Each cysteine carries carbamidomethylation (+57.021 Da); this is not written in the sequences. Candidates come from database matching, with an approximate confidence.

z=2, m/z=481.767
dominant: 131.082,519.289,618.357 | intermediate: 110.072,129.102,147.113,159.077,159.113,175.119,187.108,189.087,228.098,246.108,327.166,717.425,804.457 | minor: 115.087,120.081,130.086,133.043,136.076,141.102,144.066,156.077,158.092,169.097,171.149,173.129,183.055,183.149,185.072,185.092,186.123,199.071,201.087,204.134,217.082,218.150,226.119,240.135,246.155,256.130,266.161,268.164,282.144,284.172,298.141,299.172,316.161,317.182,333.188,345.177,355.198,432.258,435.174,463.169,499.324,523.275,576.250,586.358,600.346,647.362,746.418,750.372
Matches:
#1 SASVVSVSAR (confidence 99%)
PTMs: none
Calculated monoisotopic mass: 961.5193 Da
Explained intensity: 61%
Precursor neutral mass: 961.519 Da
Matched peaks: 175.119 is y1; 246.155 is y2; 333.188 is y3; 432.258 is y4; 519.289 is y5; 618.357 is y6; 717.425 is y7; 804.457 is y8; 159.077 is b2; 246.108 is b3; 345.177 is b4; 158.092 is y1-17; 316.161 is y3-17; 600.346 is y6-18; 228.098 is b3-18; 327.166 is b4-18; 131.082 is a2; 317.182 is a4; 159.113 is int SV-28; 169.097 is int SV-18; 187.108 is int SV

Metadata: The study's record names Spodoptera frugiperda and Trichoplusia ni. Recorded for this sample: strain: Sf21; material: cells; extract: tryptic peptides, high pH reversed-phase prefractionated; method: MaxQuant Andromeda peak list, HCD FTMS. Proteins were cut into peptides with trypsin. The peak lists were processed by MaxQuant, which moves fragments of known charge to their 1+ m/z.